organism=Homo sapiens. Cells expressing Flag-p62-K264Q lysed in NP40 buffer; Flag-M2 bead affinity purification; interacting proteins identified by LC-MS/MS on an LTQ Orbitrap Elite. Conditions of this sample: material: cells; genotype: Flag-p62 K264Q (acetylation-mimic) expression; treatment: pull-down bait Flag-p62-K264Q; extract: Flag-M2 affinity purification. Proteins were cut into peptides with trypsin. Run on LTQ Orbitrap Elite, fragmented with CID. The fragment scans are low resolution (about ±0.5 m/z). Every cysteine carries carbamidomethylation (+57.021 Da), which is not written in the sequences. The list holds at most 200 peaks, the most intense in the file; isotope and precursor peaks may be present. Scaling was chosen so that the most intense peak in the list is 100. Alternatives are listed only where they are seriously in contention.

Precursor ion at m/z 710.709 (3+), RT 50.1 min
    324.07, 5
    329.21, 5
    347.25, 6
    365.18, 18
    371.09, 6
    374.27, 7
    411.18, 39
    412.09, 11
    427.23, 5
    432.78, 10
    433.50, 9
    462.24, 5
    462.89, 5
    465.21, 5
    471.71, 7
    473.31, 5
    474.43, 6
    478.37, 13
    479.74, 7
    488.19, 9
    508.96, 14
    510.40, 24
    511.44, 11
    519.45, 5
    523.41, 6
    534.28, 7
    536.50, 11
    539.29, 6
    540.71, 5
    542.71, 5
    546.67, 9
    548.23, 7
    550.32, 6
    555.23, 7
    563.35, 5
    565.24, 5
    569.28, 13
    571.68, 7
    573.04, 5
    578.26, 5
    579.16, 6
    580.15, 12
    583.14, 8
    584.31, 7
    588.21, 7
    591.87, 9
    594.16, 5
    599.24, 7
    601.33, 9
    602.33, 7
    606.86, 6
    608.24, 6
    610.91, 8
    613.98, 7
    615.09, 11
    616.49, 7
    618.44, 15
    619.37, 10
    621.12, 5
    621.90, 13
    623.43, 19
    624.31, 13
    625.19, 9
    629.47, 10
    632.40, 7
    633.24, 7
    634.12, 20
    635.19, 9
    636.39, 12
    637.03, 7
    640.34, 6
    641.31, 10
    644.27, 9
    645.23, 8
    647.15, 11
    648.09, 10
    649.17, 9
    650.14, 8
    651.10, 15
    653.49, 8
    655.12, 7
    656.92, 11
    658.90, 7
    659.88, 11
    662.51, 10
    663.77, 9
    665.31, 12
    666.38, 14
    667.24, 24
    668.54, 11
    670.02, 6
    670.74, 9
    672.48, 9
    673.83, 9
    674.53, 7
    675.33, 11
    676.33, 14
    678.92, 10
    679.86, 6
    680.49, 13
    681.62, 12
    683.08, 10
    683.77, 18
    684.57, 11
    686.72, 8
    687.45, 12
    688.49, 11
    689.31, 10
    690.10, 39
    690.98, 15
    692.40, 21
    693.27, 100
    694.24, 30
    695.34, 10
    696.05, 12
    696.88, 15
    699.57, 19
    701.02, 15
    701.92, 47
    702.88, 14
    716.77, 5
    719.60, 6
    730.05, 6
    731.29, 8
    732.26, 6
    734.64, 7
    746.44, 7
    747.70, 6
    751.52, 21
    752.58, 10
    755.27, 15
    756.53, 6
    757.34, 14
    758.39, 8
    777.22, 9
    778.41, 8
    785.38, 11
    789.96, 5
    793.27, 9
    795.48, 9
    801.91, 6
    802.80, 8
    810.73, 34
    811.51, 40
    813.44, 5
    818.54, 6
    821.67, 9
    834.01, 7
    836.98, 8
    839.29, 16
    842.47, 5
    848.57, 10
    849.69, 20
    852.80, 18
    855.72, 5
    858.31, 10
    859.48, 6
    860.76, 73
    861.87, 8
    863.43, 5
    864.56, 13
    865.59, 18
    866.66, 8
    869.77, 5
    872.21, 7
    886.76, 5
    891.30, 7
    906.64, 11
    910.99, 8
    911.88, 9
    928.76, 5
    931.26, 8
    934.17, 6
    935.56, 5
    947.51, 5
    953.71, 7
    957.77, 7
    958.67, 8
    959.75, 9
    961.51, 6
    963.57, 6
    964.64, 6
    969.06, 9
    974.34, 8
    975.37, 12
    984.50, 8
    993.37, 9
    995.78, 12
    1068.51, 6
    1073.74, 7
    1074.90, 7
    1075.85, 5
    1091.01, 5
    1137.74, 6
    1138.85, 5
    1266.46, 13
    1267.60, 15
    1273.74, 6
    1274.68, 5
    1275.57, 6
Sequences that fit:
1. (+27.99)-QYINAIKDYELQLVTYK (confidence 85%)
Chemical formula: C99H152N22O30 | Calculated monoisotopic mass: 2129.1045 Da | Share of listed intensity explained: 17% | Bonds covered: 8 of 16 | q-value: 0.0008 | Source protein: Plectin (PLEC, Q15149) | Protein positions: 1411-1427 | Taxon: Homo sapiens | Residues whose order the peaks leave open: Q1-I3, N4-A5, I6-K7, D8-E10, T15-K17
Labelled peaks: y(3) (411.18), y(3) M+1 (412.09), y(4) (510.40), y(4) M+1 (511.44), b(5)-NH3 (601.33), b(5) (618.44), y(5) (623.43), b(10)^2 (634.12), y(10)^2 (636.39), b(11)^2 (690.10), y(6) (751.52), y(6) M+1 (752.58), b(13)^2 (810.73), y(14)^2 (849.69), b(14)^2 (860.76), y(7) (864.56)